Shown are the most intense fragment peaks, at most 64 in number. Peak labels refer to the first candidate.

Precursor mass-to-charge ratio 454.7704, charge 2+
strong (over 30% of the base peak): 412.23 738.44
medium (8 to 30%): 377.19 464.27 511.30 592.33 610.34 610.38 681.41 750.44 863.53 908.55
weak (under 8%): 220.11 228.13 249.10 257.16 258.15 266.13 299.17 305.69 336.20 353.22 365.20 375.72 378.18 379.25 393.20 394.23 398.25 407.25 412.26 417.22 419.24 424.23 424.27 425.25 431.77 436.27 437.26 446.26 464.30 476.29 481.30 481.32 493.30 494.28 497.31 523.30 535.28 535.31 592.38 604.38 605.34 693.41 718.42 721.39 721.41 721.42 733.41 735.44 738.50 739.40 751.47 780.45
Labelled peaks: b2 = 228.13 | y2-H2O = 257.16 | y2-NH3 = 258.15 | int. HQ = 266.13 | b3 = 299.17 | y5^2+ = 305.69 | int. VVH = 336.20 | int. VHQ = 365.20 | b4 = 398.25 | y3 = 412.23 | parent-NH3^2+ = 446.26 | int. VVHQ = 464.27 | y4-NH3 = 494.28 | b5 = 497.31 | y4 = 511.30 | y5 = 610.38 | y6 = 681.41 | y7-NH3 = 721.41 | y7 = 738.44 | parent = 908.55
Best match: [Carbamidomethyl]-LGAVVHQK (prob. 0.90)
PTMs: carbamidomethylation on the N-terminus; Chemical formula: C40H69N13O11; Precursor error: +2.5 ppm; Matched intensity: 61%; Bond coverage: 5 of 7; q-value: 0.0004; Residues whose order the peaks leave open: H6-K8

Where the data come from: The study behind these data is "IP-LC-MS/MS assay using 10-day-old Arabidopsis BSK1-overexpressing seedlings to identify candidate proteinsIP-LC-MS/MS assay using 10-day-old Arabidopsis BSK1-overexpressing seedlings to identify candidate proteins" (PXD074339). The origin of the sample is Arabidopsis thaliana. The sample: material: seedlings; time: 10 days; extract: anti-GFP immunoprecipitation. The digest was prepared with trypsin. Mass spectrometer: timsTOF Pro. Fragmentation method: CID.